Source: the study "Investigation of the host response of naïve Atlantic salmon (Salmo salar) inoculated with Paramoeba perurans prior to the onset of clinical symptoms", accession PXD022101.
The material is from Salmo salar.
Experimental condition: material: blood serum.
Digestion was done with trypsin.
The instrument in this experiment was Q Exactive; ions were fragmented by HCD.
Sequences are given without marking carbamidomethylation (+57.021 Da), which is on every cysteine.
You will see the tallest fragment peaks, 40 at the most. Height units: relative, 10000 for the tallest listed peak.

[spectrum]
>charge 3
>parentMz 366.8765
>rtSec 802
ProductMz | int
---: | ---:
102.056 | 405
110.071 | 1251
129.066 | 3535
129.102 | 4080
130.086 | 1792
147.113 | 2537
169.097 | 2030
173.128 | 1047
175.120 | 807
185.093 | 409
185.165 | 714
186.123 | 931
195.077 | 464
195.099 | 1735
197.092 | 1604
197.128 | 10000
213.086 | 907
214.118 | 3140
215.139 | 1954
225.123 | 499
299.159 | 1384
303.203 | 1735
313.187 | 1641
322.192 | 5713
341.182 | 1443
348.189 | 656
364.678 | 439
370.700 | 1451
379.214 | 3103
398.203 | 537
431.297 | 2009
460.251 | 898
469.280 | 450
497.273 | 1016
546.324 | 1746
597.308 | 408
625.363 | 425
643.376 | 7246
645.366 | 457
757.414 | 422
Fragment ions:
* 147.113 = y1
* 303.203 = y3
* 431.297 = y4
* 546.324 = y5
* 643.376 = y6
* 322.192 = y6^2+
* 757.414 = y7
* 379.214 = y7^2+
* 129.102 = y1-H2O
* 130.086 = y1-NH3
* 625.363 = y6-H2O
* 313.187 = y6-H2O^2+
* 370.700 = y7-NH3^2+
* 225.123 = b2-H2O
* 102.056 = a1
* 215.139 = a2
* 185.093 = internal PD-CO
* 186.123 = internal KG
* 213.086 = internal PD
* 214.118 = internal VN
* 341.182 = internal PDK
* 398.203 = internal PDKG
* 497.273 = internal PDKGV
Proposed peptide: EIVNPDKGVK (confident)
Chemical formula: C48H83N13O16 | Theoretical neutral mass: 1097.6081 Da | Error: -0.4 ppm | Intensity explained: 62% | Backbone bonds with an ion: 6 of 9 | Order not shown by the fragments: E1-V3, G8-V9